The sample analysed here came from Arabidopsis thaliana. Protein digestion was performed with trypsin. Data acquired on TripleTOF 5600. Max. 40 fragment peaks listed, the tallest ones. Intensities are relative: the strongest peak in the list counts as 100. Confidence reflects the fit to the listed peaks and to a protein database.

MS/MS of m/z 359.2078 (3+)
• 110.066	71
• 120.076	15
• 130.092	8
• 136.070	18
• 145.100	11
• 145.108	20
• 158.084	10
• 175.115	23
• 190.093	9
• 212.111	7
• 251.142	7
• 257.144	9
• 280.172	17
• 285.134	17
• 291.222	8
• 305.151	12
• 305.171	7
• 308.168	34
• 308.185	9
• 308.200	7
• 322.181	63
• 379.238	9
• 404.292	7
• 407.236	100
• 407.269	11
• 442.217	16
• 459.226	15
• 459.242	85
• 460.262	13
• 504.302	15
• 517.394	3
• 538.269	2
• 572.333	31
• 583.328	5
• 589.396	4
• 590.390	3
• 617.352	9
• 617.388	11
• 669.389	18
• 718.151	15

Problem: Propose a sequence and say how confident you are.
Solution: [+144.1021]-YVPLHFR (confidence 98%)

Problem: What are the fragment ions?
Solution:
407.236  b2
459.242  y3
322.181  y2
308.168  b1
572.333  y4
145.108  intact tag
669.389  y5
285.134  int(HF)
442.217  y3-NH3
504.302  b3
617.388  b4